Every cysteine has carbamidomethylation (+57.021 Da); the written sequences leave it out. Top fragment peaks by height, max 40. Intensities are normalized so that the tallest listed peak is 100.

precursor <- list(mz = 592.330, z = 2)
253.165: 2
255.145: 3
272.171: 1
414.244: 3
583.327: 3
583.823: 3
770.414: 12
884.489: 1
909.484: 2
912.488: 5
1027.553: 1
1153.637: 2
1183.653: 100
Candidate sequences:
1. GSIRPSISNPR	tentative, 60%
2. something else	tentative, 40%
Observed mass: 1182.645 Da
Ion assignments:
255.145  y2-17
272.171  y2
414.244  b4
583.327  parent-18^2
583.823  parent-17^2
770.414  y7
884.489  a9
909.484  y8-17
912.488  b9
1183.653  parent

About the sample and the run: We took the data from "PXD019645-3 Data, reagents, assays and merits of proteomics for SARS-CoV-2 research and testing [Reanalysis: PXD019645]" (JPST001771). Sample details: material: cells. Proteins were cut into peptides with trypsin. The data come from Orbitrap Fusion Lumos.